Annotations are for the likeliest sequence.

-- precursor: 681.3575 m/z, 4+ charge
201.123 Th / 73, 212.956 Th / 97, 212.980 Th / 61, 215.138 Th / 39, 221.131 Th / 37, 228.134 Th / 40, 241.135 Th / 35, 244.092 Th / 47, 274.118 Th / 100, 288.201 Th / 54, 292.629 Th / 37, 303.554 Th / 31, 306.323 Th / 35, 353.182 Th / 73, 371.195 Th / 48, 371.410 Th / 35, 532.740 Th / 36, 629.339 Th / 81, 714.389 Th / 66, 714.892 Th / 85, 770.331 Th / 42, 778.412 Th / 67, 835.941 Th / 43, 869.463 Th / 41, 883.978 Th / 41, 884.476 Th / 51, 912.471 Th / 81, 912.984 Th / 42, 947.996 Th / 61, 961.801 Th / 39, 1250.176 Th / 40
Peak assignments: 714.892: y(13)^2 isotope | 629.339: y(11)^2 | 912.471: y(17)^2 | 353.182: b(3)-18 | 778.412: y(14)^2 | 714.389: y(13)^2 | 947.996: y(18)^2 | 884.476: y(16)^2 isotope | 371.195: b(3) | 883.978: y(16)^2 | 215.138: a(2)
Possible sequences:
1. EIQVC(+71.04)ALAGPNQGIAEILMNRPSAR: strong, 90%
Mods: propionamide on C5 | Formula: C115H196N36O36S2 | Calculated mass: 2721.4054 Da | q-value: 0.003 | Protein's organism: Bos taurus

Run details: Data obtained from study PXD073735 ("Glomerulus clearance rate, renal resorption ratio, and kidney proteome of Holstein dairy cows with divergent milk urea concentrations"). Species of origin: Bos taurus. The sample: strain: German Holstein; material: kidney cortex and medulla; medium: total mixed ration, 15% crude protein. Proteins were proteolysed with trypsin. MS used: Q Exactive HF.